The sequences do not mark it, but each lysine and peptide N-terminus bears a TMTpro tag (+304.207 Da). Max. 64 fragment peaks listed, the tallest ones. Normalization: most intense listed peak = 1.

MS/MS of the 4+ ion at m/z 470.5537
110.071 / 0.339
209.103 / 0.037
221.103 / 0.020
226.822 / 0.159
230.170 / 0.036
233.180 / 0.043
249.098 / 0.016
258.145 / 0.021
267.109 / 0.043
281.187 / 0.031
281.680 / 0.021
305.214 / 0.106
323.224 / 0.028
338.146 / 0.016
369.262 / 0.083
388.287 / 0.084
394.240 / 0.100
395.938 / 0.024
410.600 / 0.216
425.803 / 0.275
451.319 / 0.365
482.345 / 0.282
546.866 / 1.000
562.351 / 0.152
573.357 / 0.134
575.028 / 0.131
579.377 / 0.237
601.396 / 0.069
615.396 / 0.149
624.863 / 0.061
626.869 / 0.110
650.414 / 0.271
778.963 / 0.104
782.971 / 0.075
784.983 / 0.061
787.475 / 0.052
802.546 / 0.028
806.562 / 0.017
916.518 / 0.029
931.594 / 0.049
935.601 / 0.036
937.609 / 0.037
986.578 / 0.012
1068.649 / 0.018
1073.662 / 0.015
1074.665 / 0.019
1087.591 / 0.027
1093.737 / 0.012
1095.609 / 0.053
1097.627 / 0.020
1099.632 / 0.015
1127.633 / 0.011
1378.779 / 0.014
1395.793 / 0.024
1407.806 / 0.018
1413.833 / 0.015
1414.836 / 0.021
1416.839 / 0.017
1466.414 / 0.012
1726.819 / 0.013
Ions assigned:
m/z 451.32: y1
m/z 579.38: y2
m/z 650.41: y3
m/z 787.48: y4
m/z 394.24: y4++
m/z 916.52: y5
m/z 369.26: b1++
m/z 425.80: b2++
m/z 482.35: b3++
m/z 546.87: b4++
m/z 615.40: b5++
m/z 410.60: b5+++
m/z 562.35: y2-NH3
m/z 281.68: y2-NH3++
m/z 209.10: int HA
m/z 249.10: int EH-H2O
m/z 267.11: int EH
m/z 338.15: int EHA
m/z 110.07: Imm-H
m/z 305.21: whole tag
Assignment: KLIEHAQK, 99%
Calculated monoisotopic mass: 1878.1873 Da | Share of listed intensity explained: 69% | Cleavages seen: 7 of 7 | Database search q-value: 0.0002 | Taxon: Bdellovibrio bacteriovorus | Precursor neutral mass: 1878.186 Da

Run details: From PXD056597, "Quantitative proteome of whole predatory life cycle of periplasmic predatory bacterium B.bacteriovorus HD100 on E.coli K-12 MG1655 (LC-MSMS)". Derived from Bdellovibrio bacteriovorus HD100. Conditions of this sample: strain: HD100 and K-12 MG1655; material: cell pellet; genotype: wild type; medium: Ca/HEPES buffer. Digest: trypsin. Acquired on Orbitrap Fusion Lumos.